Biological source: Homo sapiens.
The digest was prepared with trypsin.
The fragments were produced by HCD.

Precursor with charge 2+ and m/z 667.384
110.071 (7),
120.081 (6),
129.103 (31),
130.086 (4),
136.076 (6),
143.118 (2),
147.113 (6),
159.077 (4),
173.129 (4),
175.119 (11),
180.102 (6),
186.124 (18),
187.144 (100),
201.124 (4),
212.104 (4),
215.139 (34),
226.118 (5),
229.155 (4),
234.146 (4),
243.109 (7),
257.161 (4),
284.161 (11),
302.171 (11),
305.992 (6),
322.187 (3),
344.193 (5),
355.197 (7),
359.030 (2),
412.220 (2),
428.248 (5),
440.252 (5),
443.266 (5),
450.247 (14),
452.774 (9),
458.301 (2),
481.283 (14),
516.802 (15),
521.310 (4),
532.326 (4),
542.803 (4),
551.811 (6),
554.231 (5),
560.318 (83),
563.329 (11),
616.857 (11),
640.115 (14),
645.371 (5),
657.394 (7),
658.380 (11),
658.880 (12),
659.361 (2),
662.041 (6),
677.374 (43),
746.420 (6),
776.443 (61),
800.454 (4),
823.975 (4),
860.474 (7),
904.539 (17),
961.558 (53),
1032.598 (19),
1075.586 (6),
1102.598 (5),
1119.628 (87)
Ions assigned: 175.119 is y1 | 322.187 is y2 | 450.247 is y4 | 563.329 is y5 | 677.374 is y6 | 776.443 is y7 | 904.539 is y8 | 452.774 is y8++ | 961.558 is y9 | 481.283 is y9++ | 1032.598 is y10 | 516.802 is y10++ | 1119.628 is y11 | 560.318 is y11++ | 616.857 is y12++ | 215.139 is b2 | 302.171 is b3 | 657.394 is b7 | 1102.598 is y11-NH3 | 284.161 is b3-H2O | 355.197 is b4-H2O | 412.220 is b5-H2O | 187.144 is a2 | 658.380 is precursor-H2O++ | 159.077 is internal SA | 173.129 is internal IS-CO | 186.124 is internal GK | 201.124 is internal IS | 257.161 is internal AGK | 344.193 is internal SAGK | 120.081 is F immonium | 658.880 is precursor-H2O++ iso1
Candidates: {"TISAGKVNLGAFR": "secure"}
Mods: none
Theoretical neutral mass: 1332.7514 Da
Matched intensity: 79%
Bond coverage: 11 of 12
From protein: COP9 signalosome complex subunit 5 (COPS5, Q92905)
Location: 175-187
Taxon: Homo sapiens
Stretches of unproven order: G10-A11